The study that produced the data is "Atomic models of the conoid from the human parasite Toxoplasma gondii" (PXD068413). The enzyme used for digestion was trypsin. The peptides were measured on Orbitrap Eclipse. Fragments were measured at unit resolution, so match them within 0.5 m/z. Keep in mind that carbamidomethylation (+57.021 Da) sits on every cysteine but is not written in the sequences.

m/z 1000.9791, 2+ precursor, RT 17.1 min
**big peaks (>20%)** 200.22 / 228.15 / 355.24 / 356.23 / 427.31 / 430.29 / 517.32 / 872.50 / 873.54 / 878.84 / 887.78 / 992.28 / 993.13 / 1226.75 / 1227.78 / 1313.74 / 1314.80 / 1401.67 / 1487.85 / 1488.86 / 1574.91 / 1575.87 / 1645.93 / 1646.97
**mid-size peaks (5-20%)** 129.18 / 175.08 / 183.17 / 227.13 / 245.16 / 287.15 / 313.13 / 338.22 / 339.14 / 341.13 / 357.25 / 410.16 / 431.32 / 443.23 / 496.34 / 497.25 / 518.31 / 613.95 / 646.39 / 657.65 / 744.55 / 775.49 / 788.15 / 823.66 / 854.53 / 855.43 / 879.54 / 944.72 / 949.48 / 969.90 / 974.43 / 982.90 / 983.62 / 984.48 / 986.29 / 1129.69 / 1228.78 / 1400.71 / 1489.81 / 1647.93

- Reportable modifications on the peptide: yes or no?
  Modifications to report: none.

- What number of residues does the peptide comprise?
  Length: 19 residues.

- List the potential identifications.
  - NLQASSSSPEKPEESPASR, secure

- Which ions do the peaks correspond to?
  * 175.08 = y1
* 430.29 = y4
* 517.32 = y5
* 646.39 = y6
* 1226.75 = y11
* 1313.74 = y12
* 657.65 = y12²⁺
* 1400.71 = y13
* 1487.85 = y14
* 744.55 = y14²⁺
* 1574.91 = y15
* 788.15 = y15²⁺
* 1645.93 = y16
* 823.66 = y16²⁺
* 887.78 = y17²⁺
* 228.15 = b2
* 356.23 = b3
* 427.31 = b4
* 245.16 = y2-NH3
* 338.22 = b3-H2O
* 339.14 = b3-NH3
* 410.16 = b4-NH3
* 496.34 = b5-H2O
* 497.25 = b5-NH3
* 200.22 = a2
* 613.95 = y11²⁺ or b12²⁺
* 775.49 = y7 or b8
* 872.50 = y8 or b9
* 983.62 = y9-NH3 or b10-H2O
* 1129.69 = y10 or b11
* 992.28 = parent-H2O²⁺
* 357.25 = b3 iso1
* 431.32 = y4 iso1
* 518.31 = y5 iso1
* 1227.78 = y11 iso1
* 1314.80 = y12 iso1
* 1401.67 = y13 iso1
* 1488.86 = y14 iso1
* 1575.87 = y15 iso1
* 1646.97 = y16 iso1

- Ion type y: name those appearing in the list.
  y1, y4, y5, y6, y11, y12, y13, y14, y15, y16 and y17.

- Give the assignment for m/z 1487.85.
  The ion at m/z 1487.85 is y14, corresponding to the last 14 residues (SSSPEKPEESPASR), charge 1+.

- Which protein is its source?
  Slc30a2 protein (TGME49_251630, S8EW32), residues 620 to 638.